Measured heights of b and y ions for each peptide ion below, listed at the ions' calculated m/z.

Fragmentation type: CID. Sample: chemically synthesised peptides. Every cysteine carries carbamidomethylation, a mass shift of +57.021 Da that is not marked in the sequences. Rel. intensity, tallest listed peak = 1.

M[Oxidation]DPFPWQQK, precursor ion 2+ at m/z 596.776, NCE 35
263.0696 : 0.35 b2
275.1714 : 0.05 y2
343.6847 : 0.01 y5²⁺
360.1224 : 0.09 b3
403.2299 : 0.05 y3
465.7452 : 0.52 y7²⁺
507.1908 : 0.39 b4
523.2587 : 0.05 y8²⁺
589.3093 : 0.08 y4
604.2436 : 0.01 b5
686.3621 : 1.00 y5
790.3229 : 0.05 b6
833.4304 : 0.06 y6
918.3815 : 0.09 b7
930.4832 : 0.89 y7
1045.5101 : 0.11 y8
1046.4401 : 0.15 b8

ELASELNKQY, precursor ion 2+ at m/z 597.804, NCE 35
182.0812 : 0.32 y1
243.1339 : 0.11 b2
310.1397 : 0.48 y2
314.1711 : 0.04 b3
397.7058 : 0.03 y6²⁺
401.2031 : 0.03 b4
438.2347 : 0.22 y3
441.2218 : 0.04 y7²⁺
443.2375 : 0.09 b8²⁺
476.7404 : 0.03 y8²⁺
507.2667 : 1.00 b9²⁺
530.2457 : 0.08 b5
533.2824 : 0.04 y9²⁺
552.2776 : 0.57 y4
643.3297 : 0.49 b6
665.3617 : 0.18 y5
757.3727 : 0.19 b7
794.4043 : 0.07 y6
881.4363 : 0.18 y7
885.4677 : 0.54 b8
952.4734 : 0.12 y8
1013.5262 : 0.64 b9

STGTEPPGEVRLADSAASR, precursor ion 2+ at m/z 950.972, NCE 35
473.7569 : 0.03 y9²⁺
491.2572 : 0.42 y5
523.2911 : 0.05 y10²⁺
606.2842 : 0.02 y6
616.3231 : 0.02 y12²⁺
664.8495 : 0.02 y13²⁺
677.3213 : 0.02 y7
705.8466 : 0.02 b14²⁺
713.3759 : 1.00 y14²⁺
790.4053 : 0.04 y8
820.3997 : 0.03 b17²⁺
828.4210 : 0.02 y16²⁺
856.3683 : 0.02 b9
856.9318 : 0.05 y17²⁺
907.4556 : 0.02 y18²⁺
1045.5748 : 0.05 y10
1111.5378 : 0.02 b11
1295.6591 : 0.01 b13
1410.6859 : 0.39 b14
1726.8242 : 0.01 b18

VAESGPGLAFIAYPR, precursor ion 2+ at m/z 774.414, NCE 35
272.1717 : 0.28 y2
300.1554 : 0.02 b3
387.1874 : 0.04 b4
435.2350 : 0.67 y3
444.2089 : 0.12 b5
506.2722 : 0.52 y4
541.2617 : 0.02 b6
552.8137 : 0.15 y10²⁺
581.3244 : 0.13 y11²⁺
598.2831 : 0.02 b7
619.3562 : 0.35 y5
624.8404 : 0.17 y12²⁺
689.3617 : 0.32 y13²⁺
711.3672 : 0.30 b8
724.8802 : 0.08 y14²⁺
766.4246 : 0.56 y6
782.4043 : 0.06 b9
837.4617 : 0.94 y7
929.4727 : 0.15 b10
950.5458 : 0.13 y8
1007.5673 : 0.07 y9
1042.5568 : 0.27 b11
1104.6200 : 1.00 y10
1113.5939 : 0.53 b12
1161.6415 : 0.35 y11
1248.6736 : 0.25 y12
1276.6572 : 0.40 b13
1373.7100 : 0.01 b14
1377.7162 : 0.03 y13

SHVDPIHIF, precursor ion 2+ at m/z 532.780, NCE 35
166.0863 : 0.36 y1
220.1004 : 0.02 b4²⁺
225.0982 : 0.44 b2
265.1603 : 0.03 y4²⁺
268.6268 : 0.02 b5²⁺
279.1703 : 0.23 y2
313.6867 : 0.02 y5²⁺
324.1666 : 0.24 b3
325.1689 : 0.02 b6²⁺
393.6983 : 0.75 b7²⁺
416.2292 : 0.09 y3
439.1936 : 0.36 b4
450.2403 : 1.00 b8²⁺
489.2638 : 0.18 y8²⁺
626.3661 : 0.38 y5
649.3304 : 0.12 b6
741.3930 : 0.26 y6
786.3893 : 0.36 b7
840.4614 : 0.40 y7
899.4734 : 0.53 b8

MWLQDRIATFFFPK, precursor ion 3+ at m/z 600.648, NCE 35
318.1271 : 0.13 b2
415.7025 : 0.02 b6²⁺
431.2112 : 0.02 b3
472.2446 : 0.06 b7²⁺
507.7631 : 0.09 b8²⁺
538.3024 : 0.04 y4
558.2869 : 0.02 b9²⁺
559.2697 : 0.02 b4
563.8240 : 0.04 y9²⁺
621.3375 : 0.06 y10²⁺
685.3708 : 0.16 y5
705.3553 : 0.01 b11²⁺
741.9088 : 1.00 y12²⁺
778.8896 : 0.02 b12²⁺
786.4185 : 0.10 y6
827.4160 : 0.02 b13²⁺
830.3978 : 0.02 b6
834.9485 : 0.38 y13²⁺
857.4556 : 0.06 y7

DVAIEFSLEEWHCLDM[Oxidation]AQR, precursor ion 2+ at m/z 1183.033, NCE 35
374.2146 : 0.06 y3
521.2501 : 0.24 y4
636.2770 : 0.18 y5
675.3348 : 0.18 b6
749.3610 : 0.18 y6
762.3668 : 0.06 b7
802.3532 : 0.12 y12²⁺
845.8693 : 0.59 y13²⁺
875.4509 : 0.18 b8
909.3917 : 0.59 y7
919.4034 : 0.41 y14²⁺
983.9247 : 0.24 y15²⁺
1004.4935 : 0.24 b9
1031.9479 : 0.18 b17²⁺
1040.4668 : 0.18 y16²⁺
1046.4506 : 1.00 y8
1075.9854 : 0.24 y17²⁺
1095.9772 : 0.12 b18²⁺
1125.5195 : 0.47 y18²⁺
1133.5361 : 0.24 b10
1232.5299 : 0.82 y9
1319.6154 : 0.18 b11
1361.5725 : 0.53 y10
1456.6743 : 0.41 b12
1490.6151 : 0.53 y11
1603.6992 : 0.18 y12
1616.7050 : 0.24 b13
1690.7312 : 0.29 y13
1729.7891 : 0.24 b14
1837.7996 : 0.18 y14
1844.8159 : 0.71 b15
1966.8422 : 0.06 y15

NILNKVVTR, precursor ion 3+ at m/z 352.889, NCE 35
175.1190 : 0.01 y1
228.1343 : 0.17 b2
276.1666 : 0.04 y2
341.7159 : 0.33 b6²⁺
358.7243 : 0.02 y6²⁺
375.2350 : 0.12 y3
391.2502 : 0.02 b7²⁺
415.2664 : 1.00 y7²⁺
471.8084 : 0.03 y8²⁺
474.3035 : 0.02 y4
583.3562 : 0.02 b5

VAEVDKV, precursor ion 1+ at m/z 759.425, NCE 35
246.1812 : 0.23 y2
300.1554 : 0.60 b3
361.2082 : 0.38 y3
399.2238 : 0.50 b4
460.2766 : 0.28 y4
514.2507 : 1.00 b5
589.3192 : 0.23 y5
642.3457 : 0.74 b6
660.3563 : 0.39 y6